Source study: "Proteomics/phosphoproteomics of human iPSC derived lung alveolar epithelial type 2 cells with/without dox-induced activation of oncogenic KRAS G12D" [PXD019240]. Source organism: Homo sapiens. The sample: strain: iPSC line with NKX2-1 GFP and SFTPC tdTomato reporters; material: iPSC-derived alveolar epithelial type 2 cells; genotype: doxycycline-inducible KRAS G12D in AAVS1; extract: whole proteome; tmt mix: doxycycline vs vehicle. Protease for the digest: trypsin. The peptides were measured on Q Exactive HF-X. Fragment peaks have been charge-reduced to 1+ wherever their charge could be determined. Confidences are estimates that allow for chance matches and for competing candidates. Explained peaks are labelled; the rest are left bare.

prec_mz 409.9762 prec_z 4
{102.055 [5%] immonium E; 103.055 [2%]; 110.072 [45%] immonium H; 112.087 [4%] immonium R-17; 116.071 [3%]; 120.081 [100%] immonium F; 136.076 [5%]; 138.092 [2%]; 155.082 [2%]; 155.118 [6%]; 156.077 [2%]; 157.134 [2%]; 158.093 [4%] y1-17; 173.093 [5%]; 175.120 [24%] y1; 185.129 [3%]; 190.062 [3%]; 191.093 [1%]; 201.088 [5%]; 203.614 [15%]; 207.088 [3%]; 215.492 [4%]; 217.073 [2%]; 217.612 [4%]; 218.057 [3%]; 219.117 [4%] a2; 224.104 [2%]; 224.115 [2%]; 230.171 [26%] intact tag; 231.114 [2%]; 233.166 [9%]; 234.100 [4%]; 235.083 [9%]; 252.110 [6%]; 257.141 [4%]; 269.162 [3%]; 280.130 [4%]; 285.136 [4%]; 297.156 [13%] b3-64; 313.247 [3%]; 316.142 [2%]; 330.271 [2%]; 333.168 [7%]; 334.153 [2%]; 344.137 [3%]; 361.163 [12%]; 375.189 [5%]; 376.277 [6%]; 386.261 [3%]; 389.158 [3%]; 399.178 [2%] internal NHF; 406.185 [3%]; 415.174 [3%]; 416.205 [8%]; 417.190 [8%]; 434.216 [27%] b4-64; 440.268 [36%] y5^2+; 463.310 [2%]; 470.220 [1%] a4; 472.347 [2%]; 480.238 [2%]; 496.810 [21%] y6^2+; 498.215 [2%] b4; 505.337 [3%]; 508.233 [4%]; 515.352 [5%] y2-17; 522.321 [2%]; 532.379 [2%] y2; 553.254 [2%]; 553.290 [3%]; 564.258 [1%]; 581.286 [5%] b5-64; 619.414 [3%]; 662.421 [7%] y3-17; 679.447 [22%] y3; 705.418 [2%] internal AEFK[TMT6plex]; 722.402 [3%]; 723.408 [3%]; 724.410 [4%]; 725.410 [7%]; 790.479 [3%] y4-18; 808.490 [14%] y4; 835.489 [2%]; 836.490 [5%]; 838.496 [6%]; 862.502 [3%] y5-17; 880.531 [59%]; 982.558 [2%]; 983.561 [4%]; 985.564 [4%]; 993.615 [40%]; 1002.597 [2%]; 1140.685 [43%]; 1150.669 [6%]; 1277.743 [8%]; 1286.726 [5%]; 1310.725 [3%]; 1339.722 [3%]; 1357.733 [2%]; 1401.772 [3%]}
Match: M[Oxidation]VNHFIAEFK[TMT6plex]R
P(correct): 90%
Lower-ranked matches: MVNH[Oxidation]FIAEFK[TMT6plex]R - 10%
The site of the modification is ambiguous.
Modifications: oxidation on M1 and a TMT 6/10/11-plex tag on K10
Calculated mass: 1635.8758 Da
Error: -0.1 ppm
Bonds covered: 7 of 10
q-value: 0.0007
Species: Homo sapiens
Neutral mass: 1635.876 Da
Residues whose order the peaks leave open: M1-H4